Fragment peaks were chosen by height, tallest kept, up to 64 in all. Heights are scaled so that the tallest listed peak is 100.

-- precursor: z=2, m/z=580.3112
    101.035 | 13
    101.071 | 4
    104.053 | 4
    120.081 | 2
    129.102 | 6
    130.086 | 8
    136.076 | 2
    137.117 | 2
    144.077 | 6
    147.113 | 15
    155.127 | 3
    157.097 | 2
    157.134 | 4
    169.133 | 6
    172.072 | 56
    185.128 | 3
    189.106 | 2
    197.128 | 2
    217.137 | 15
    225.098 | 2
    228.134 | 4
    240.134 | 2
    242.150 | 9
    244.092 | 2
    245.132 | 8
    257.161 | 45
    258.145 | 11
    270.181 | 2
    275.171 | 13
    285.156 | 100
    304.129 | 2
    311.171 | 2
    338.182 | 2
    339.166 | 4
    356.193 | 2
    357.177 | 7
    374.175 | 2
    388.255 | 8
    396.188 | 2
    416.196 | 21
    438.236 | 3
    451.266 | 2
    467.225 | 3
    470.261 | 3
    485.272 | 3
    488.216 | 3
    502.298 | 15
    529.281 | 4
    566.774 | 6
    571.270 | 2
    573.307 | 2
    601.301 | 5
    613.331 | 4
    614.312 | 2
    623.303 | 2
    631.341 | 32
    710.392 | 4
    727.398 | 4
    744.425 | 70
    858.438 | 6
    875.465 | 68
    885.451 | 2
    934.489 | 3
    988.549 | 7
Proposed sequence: [+43.0058]-GALMLENLQK - 99%
Mods: carbamylation on the N-terminus; Monoisotopic mass: 1158.6067 Da; Precursor error: +1.0 ppm; Matched intensity: 90%; Bond coverage: 9 of 9; Species: Homo sapiens; Stretches of unproven order: none
Matched peaks: 285.156 b3 | 744.425 y6 | 875.465 y7 | 172.072 b2 | 257.161 a3 | 631.341 y5 | 416.196 b4 | 147.113 y1 | 217.137 internal LM-CO | 502.298 y4 | 275.171 y2 | 101.035 b1 | 258.145 y2-NH3 | 242.150 internal LQ | 130.086 y1-NH3 | 388.255 y3 | 245.132 internal LM | 988.549 y8 | 357.177 internal LEN | 858.438 y7-NH3 | 144.077 a2 | 129.102 y1-H2O | 104.053 Imm-M | 101.071 Imm-Q | 727.398 y6-NH3 | 339.166 internal LEN-H2O | 613.331 y5-H2O | 529.281 b5 | 228.134 internal NL | 157.134 internal AL-CO | 470.261 internal LENL | 438.236 y7++ | 185.128 internal AL | 485.272 y4-NH3 | 488.216 internal MLEN | 885.451 b8 | 614.312 y5-NH3 | 356.193 internal NLQ | 244.092 internal EN | 374.175 internal MLE

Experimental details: Organism(s): Homo sapiens. Recorded for this sample: material: cells; strain: 143B.TK- and its rho0 derivative (mixed); method: SILAC labelling, Q Exactive; silac mix: rho0 cells versus parental 143B.TK- cells. enzyme=trypsin. The data were collected using HCD fragmentation.